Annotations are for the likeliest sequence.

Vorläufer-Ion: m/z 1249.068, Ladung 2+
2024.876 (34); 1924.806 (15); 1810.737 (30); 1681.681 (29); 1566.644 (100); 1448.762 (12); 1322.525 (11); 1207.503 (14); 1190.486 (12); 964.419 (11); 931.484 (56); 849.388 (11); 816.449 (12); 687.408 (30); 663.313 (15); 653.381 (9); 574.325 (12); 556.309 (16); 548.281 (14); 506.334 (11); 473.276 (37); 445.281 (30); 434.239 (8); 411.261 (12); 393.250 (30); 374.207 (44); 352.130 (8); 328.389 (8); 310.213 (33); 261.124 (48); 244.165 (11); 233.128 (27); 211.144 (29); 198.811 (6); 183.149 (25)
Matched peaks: 183.149 internal PI-CO, 211.144 internal PI, 233.128 a_2, 261.124 b_2, 310.213 internal PIV, 374.207 b_3, 411.261 internal PIVT, 434.239 y_3, 445.281 a_4, 473.276 b_4, 548.281 y_4, 556.309 b_5-H2O, 574.325 b_5, 663.313 y_5, 687.408 b_6, 816.449 b_7, 849.388 y_6, 931.484 b_8, 964.419 y_7, 1190.486 y_9-NH3, 1207.503 y_9, 1322.525 y_10, 1566.644 y_12, 1681.681 y_13, 1810.737 y_14, 2024.876 y_16
ID: YPIVTIEDPFDQDDWDNWTK
Confidence: very high, 99%
Lower-ranked matches: none
Molecular formula: C115H157N25O38 | Monoisotopic mass: 2496.1121 Da | Explained intensity: 87% | Backbone bonds with an ion: 14 of 19 | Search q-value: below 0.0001 | Protein match: phosphopyruvate hydratase (ENO1, B8BZT5) | Position in protein: 290-309 | Measured neutral mass: 2496.121 Da

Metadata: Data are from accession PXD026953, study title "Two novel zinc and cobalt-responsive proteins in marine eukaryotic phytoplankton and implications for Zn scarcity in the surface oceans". Sample conditions: organism: Thalassiosira pseudonana; strain: CCMP1335; material: whole cells; treatment: zinc added (no cobalt); time: log phase; medium: EDTA-buffered trace metal seawater medium. The protease here was trypsin. Instrument: Q Exactive.